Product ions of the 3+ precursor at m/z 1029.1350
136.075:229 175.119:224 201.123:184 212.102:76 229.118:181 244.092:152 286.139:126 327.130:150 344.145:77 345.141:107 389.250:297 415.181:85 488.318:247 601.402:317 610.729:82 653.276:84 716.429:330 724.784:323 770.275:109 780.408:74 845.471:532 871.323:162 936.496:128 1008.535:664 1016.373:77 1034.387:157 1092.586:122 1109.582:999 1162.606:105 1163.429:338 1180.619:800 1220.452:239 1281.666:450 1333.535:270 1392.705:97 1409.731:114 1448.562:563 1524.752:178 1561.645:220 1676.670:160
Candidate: AGMEEDHTYEGLDIDQTATYEDIVTLR
Chance of being right: 0.99
Explained intensity: 95%
Bond coverage: 19 of 26
Peak assignments: 136.075 imm Y; 175.119 y1; 201.123 internal VT; 229.118 internal LD; 244.092 internal DQ; 286.139 internal GLD; 327.130 internal DQT-H2O; 344.145 internal DID; 345.141 internal DQT; 389.250 y3; 415.181 internal EGLD; 488.318 y4; 601.402 y5; 610.729 b11++; 716.429 y6; 724.784 b13++; 770.275 b7; 845.471 y7; 871.323 b8; 1008.535 y8; 1016.373 b9-H2O; 1034.387 b9; 1109.582 y9; 1162.606 y10-H2O; 1163.429 b10; 1180.619 y10; 1220.452 b11; 1281.666 y11; 1333.535 b12; 1392.705 y12-NH3; 1409.731 y12; 1448.562 b13; 1524.752 y13; 1561.645 b14; 1676.670 b15

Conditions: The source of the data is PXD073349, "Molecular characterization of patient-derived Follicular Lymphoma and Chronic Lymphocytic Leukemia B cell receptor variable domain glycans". The sample analysed here came from Homo sapiens. Experimental condition: material: B cell receptor immunoglobulin (gel band); isotype: IgG. Proteins were proteolysed with trypsin. The measurements were made on Orbitrap Exploris 480.